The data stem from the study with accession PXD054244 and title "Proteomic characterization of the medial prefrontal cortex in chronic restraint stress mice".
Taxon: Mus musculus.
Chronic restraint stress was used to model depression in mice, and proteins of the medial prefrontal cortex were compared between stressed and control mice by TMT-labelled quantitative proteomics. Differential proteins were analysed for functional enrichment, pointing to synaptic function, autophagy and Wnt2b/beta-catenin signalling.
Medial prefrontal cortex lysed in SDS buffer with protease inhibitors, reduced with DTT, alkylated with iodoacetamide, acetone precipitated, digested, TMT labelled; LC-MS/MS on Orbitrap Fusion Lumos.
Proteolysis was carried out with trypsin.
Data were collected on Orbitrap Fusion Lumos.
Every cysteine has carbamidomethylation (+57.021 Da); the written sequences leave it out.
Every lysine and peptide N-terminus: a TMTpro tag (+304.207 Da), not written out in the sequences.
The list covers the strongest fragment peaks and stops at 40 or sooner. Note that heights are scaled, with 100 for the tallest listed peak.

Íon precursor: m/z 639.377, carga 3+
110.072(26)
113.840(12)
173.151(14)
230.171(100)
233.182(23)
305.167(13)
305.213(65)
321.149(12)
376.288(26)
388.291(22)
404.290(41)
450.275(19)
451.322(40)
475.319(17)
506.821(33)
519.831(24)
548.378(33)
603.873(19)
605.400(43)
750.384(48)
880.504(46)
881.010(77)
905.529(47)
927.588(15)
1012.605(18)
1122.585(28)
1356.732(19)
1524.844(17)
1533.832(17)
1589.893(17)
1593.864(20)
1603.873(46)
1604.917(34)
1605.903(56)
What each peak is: y1 at 451.322, y2 at 548.378, y3 at 605.400, b1 at 404.290, b2 at 475.319, b4 at 750.384, a1 at 376.288
Suggested sequence: VACDEKGPK
Estimated confidence: high
Modified residues: only the fixed ones; Formula: C65[13C]21H145N15[15N]6O24S; Monoisotopic mass: 1915.1019 Da; Intensity explained: 23%; Bonds covered: 6 of 8; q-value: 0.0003; Organism: Mus musculus; Observed mass: 1915.109 Da